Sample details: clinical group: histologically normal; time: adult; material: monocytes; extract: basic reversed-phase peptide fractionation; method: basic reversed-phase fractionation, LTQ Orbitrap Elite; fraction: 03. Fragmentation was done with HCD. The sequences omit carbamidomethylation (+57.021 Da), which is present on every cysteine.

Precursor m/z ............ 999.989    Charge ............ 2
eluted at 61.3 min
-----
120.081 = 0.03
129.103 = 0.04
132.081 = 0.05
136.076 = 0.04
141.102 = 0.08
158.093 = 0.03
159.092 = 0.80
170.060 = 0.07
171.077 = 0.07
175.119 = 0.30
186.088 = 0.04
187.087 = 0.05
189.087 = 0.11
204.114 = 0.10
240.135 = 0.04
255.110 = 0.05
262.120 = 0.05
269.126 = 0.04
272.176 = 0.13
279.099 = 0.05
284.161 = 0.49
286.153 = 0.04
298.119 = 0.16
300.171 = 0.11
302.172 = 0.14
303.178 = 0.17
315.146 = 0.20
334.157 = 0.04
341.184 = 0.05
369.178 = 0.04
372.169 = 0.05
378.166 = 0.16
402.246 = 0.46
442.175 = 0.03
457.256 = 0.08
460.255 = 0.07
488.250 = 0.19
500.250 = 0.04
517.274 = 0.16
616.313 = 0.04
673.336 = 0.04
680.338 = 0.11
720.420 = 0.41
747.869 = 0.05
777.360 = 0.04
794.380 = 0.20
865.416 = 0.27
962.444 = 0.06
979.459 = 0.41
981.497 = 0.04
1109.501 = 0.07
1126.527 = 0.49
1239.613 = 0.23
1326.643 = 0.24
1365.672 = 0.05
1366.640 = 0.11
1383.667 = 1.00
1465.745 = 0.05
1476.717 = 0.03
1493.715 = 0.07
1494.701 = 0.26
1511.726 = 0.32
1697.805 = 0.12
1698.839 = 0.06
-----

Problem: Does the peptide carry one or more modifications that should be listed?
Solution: Negative.

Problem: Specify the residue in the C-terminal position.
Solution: It is arginine (R).

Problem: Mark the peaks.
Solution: 175.119 is y1, 303.178 is y2, 402.246 is y3, 517.274 is y4, 680.338 is y5, 794.380 is y6, 865.416 is y7, 979.459 is y8, 1126.527 is y9, 1239.613 is y10, 1326.643 is y11, 1383.667 is y12, 1511.726 is y13, 1697.805 is y14, 189.087 is b2, 302.172 is b3, 488.250 is b4, 616.313 is b5, 673.336 is b6, 158.093 is y1-17, 286.153 is y2-17, 500.250 is y4-17, 777.360 is y6-17, 1109.501 is y9-17, 1366.640 is y12-17, 1493.715 is y13-18, 1494.701 is y13-17, 171.077 is b2-18, 284.161 is b3-18, 460.255 is a4, 186.088 is int. QG, 262.120 is int. FN, 272.176 is int. LW-28, 279.099 is int. YD, 300.171 is int. LW, 315.146 is int. WQ, 372.169 is int. WQG, 378.166 is int. YDV, 120.081 is imm F, 136.076 is imm Y, 159.092 is imm W

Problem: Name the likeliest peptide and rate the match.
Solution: TSLWQGSLFNANYDVQR
Confidence: 99%
Close rivals: -

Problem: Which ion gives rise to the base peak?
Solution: mz=1383.667; ion=y12; description=the last 12 residues (GSLFNANYDVQR), charge 1+

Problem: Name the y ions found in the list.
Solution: y1, y2, y3, y4, y5, y6, y7, y8, y9, y10, y11, y12, y13 and y14.

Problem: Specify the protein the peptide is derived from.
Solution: LRP chaperone MESD (MESD, Q14696), residues 133 to 149.